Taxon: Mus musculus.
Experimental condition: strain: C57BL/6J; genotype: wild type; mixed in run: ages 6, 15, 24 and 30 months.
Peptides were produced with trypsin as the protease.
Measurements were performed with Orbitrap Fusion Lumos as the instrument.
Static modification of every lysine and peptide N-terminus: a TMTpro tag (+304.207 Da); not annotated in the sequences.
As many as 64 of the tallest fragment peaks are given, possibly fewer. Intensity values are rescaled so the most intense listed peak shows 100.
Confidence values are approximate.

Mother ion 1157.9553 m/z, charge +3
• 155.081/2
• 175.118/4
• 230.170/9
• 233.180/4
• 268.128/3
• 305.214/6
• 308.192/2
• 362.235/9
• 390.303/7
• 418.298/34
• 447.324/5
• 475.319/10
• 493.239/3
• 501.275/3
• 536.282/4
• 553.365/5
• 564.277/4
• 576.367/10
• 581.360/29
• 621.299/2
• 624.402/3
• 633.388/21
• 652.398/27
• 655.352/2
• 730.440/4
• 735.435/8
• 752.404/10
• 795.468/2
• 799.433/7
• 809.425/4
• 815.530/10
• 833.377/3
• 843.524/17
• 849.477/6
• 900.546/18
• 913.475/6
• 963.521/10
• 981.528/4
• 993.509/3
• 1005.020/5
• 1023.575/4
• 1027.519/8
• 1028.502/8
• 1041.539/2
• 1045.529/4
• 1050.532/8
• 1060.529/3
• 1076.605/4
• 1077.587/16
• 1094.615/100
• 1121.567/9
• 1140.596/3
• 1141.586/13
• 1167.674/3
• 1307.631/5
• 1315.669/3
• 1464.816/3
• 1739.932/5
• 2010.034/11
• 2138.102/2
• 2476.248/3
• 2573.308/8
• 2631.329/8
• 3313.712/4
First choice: GLTGPIGPP(ox)GPAGAPGDKGEAGPSGPPGPTGAR (0.70)
Fragment matches:
• 155.081/2 <unknown>
• 175.118/4 <y1>
• 230.170/9 <unknown>
• 233.180/4 <unknown>
• 268.128/3 <GPP(ox) internal>
• 305.214/6 <whole tag>
• 308.192/2 <unknown>
• 362.235/9 <b1>
• 390.303/7 <unknown>
• 418.298/34 <unknown>
• 447.324/5 <a2>
• 475.319/10 <b2>
• 493.239/3 <PP(ox)GPAG internal>
• 501.275/3 <y5>
• 536.282/4 <unknown>
• 553.365/5 <unknown>
• 564.277/4 <unknown>
• 576.367/10 <b3>
• 581.360/29 <unknown>
• 621.299/2 <unknown>
• 624.402/3 <unknown>
• 633.388/21 <b4>
• 652.398/27 <unknown>
• 655.352/2 <y7>
• 730.440/4 <b5>
• 735.435/8 <unknown>
• 752.404/10 <y8>
• 795.468/2 <unknown>
• 799.433/7 <unknown>
• 809.425/4 <y9>
• 815.530/10 <a6>
• 833.377/3 <unknown>
• 843.524/17 <b6>
• 849.477/6 <unknown>
• 900.546/18 <b7>
• 913.475/6 <unknown>
• 963.521/10 <unknown>
• 981.528/4 <unknown>
• 993.509/3 <y11>
• 1005.020/5 <y19²⁺>
• 1023.575/4 <unknown>
• 1027.519/8 <unknown>
• 1028.502/8 <unknown>
• 1041.539/2 <unknown>
• 1045.529/4 <unknown>
• 1050.532/8 <y12>
• 1060.529/3 <y21-NH3²⁺>
• 1076.605/4 <unknown>
• 1077.587/16 <unknown>
• 1094.615/100 <unknown>
• 1121.567/9 <y13>
• 1140.596/3 <unknown>
• 1141.586/13 <unknown>
• 1167.674/3 <b10>
• 1307.631/5 <y15>
• 1315.669/3 <unknown>
• 1464.816/3 <unknown>
• 1739.932/5 <y16>
• 2010.034/11 <unknown>
• 2138.102/2 <unknown>
• 2476.248/3 <unknown>
• 2573.308/8 <unknown>
• 2631.329/8 <unknown>
• 3313.712/4 <unknown>